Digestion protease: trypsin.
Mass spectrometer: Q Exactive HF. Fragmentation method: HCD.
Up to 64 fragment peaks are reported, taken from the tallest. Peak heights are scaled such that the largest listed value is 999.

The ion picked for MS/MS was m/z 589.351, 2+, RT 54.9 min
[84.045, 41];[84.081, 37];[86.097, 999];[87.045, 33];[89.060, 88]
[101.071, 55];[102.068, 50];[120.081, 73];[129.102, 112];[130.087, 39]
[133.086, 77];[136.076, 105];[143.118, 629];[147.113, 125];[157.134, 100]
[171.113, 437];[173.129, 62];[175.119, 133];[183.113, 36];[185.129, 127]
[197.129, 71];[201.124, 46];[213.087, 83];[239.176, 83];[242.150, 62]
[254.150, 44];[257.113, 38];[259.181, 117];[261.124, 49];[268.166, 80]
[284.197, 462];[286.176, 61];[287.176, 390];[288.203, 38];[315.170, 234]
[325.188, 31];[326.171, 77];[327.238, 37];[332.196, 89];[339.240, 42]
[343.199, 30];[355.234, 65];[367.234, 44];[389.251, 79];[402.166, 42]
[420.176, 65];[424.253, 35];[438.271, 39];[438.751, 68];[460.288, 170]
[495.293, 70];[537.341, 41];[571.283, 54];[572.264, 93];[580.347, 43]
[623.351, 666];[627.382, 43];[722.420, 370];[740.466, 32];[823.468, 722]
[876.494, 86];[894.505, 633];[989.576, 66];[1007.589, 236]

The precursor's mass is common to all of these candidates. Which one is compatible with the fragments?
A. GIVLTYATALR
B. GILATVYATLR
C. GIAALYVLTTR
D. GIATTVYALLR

Final answer: B, GILATVYATLR. Ion matches (b and y): 5 for A, 12 for B, 4 for C and 6 for D.

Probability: 99%
Labelled peaks: 175.119 [y1 +R] | 288.203 [y2 +L] | 389.251 [y3 +T] | 460.288 [y4 +A] | 623.351 [y5 +Y] | 722.420 [y6 +V] | 823.468 [y7 +T] | 894.505 [y8 +A] | 1007.589 [y9 +L] | 171.113 [b2 +GI] | 284.197 [b3 +L] | 355.234 [b4 +A] | 876.494 [y8-18] | 438.751 [y8-18(2+)] | 989.576 [y9-18] | 495.293 [y9-18(2+)] | 438.271 [b5-18] | 537.341 [b6-18] | 143.118 [a2] | 327.238 [a4] | 580.347 [precursor-18(2+)] | 157.134 [int. LA-28] | 173.129 [int. TV-28] | 183.113 [int. TV-18] | 185.129 [int. LA] | 201.124 [int. TV] | 268.166 [int. LAT-18] | 286.176 [int. LAT] | 86.097 [imm. L/I] | 136.076 [imm. Y]